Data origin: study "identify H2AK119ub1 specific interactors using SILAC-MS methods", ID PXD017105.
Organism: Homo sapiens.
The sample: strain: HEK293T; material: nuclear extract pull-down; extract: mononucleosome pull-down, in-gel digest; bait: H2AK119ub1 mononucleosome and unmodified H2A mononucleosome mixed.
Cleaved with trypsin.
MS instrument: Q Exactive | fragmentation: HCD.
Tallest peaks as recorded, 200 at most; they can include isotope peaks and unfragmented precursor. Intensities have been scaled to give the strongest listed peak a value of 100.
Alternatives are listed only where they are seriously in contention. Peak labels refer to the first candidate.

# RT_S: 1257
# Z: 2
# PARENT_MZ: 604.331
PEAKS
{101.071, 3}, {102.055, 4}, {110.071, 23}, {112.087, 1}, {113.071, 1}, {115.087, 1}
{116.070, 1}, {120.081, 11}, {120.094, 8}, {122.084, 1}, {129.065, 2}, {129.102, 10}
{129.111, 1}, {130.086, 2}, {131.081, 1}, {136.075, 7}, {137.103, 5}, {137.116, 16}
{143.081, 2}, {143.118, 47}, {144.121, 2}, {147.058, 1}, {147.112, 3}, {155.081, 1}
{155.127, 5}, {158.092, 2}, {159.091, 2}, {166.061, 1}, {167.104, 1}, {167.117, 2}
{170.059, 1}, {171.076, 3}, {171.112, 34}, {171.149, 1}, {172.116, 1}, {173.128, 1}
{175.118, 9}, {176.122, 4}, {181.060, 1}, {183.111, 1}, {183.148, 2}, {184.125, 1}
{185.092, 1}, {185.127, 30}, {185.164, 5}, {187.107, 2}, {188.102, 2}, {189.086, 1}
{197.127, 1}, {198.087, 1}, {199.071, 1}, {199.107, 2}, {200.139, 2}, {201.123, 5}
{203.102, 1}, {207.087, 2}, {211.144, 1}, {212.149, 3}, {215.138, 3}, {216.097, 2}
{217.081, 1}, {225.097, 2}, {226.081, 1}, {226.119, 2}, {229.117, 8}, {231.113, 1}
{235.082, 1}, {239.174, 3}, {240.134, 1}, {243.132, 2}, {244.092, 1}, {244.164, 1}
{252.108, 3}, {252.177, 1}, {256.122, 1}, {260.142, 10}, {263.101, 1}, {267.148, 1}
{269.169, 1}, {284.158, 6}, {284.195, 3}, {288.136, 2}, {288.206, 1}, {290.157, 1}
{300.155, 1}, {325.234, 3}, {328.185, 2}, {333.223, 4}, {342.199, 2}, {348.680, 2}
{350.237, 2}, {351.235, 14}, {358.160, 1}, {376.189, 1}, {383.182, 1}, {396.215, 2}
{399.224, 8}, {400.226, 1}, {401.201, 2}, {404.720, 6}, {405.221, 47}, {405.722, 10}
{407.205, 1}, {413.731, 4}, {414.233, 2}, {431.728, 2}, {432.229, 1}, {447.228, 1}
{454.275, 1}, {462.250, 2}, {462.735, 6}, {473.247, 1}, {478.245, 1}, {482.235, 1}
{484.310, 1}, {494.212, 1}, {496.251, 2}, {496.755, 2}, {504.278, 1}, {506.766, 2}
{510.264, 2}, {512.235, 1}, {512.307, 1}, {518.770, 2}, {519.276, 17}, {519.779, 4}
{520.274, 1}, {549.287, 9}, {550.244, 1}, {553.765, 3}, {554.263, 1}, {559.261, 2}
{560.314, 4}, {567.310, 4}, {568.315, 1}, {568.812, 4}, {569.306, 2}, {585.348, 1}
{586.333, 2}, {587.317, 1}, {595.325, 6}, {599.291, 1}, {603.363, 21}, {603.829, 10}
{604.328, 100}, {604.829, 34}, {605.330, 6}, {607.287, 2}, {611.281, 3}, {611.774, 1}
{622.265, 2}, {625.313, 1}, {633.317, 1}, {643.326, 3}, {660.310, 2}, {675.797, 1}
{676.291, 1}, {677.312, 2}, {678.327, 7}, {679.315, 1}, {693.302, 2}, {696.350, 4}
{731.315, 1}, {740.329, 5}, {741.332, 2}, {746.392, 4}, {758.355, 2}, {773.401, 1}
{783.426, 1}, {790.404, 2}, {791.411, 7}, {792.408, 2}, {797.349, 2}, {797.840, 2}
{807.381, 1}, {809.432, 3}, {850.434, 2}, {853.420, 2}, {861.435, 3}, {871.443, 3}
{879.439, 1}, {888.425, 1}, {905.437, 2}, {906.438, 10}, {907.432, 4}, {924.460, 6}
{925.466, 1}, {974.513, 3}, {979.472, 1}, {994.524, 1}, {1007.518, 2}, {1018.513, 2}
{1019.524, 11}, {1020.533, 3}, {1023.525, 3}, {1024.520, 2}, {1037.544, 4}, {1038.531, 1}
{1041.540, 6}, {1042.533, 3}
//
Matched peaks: [(102.055, "Imm-E"), (143.118, "a2"), (144.121, "a2 M+1"), (167.117, "y1-H2O"), (171.112, "b2"), (172.116, "b2 M+1"), (185.127, "y1"), (189.086, "int ES-CO"), (199.071, "int ES-H2O"), (201.123, "int LD-CO"), (215.138, "int LE-CO"), (217.081, "int ES"), (229.117, "int LD"), (243.132, "int LE"), (284.195, "b3"), (328.185, "int VLD"), (333.223, "y2-H2O"), (342.199, "int LDL"), (348.680, "y5(2+)"), (351.235, "y2"), (358.160, "int DLE"), (396.215, "y6-H2O(2+)"), (399.224, "b4"), (400.226, "b4 M+1"), (405.221, "y6(2+)"), (405.722, "y6(2+) M+1"), (462.735, "y7(2+)"), (484.310, "a5"), (512.235, "int ESER(+10)"), (512.307, "b5"), (519.276, "y8(2+)"), (519.779, "y8(2+) M+1"), (567.310, "y4"), (568.315, "y4 M+1"), (568.812, "y9(2+)"), (595.325, "precursor-H2O(2+)"), (604.328, "precursor(2+)"), (604.829, "precursor(2+) M+1"), (605.330, "precursor(2+) M+2"), (696.350, "y5"), (809.432, "y6"), (924.460, "y7"), (925.466, "y7 M+1"), (1023.525, "b9"), (1024.520, "b9 M+1"), (1037.544, "y8")]
Plausible peptides:
  AVLDLESER(+10)R(+10) (high, 99%)
PTMs: a heavy SILAC label on R9 and a heavy SILAC label on R10
Elemental formula: C37[13C]12H86N8[15N]8O18
Calculated monoisotopic mass: 1206.6471 Da
Protein: Helicase-like transcription factor (HLTF, Q14527)
Position in protein: 572-581
Taxon: Homo sapiens
Observed mass: 1206.647 Da
Residues the ladder does not order: S7-E8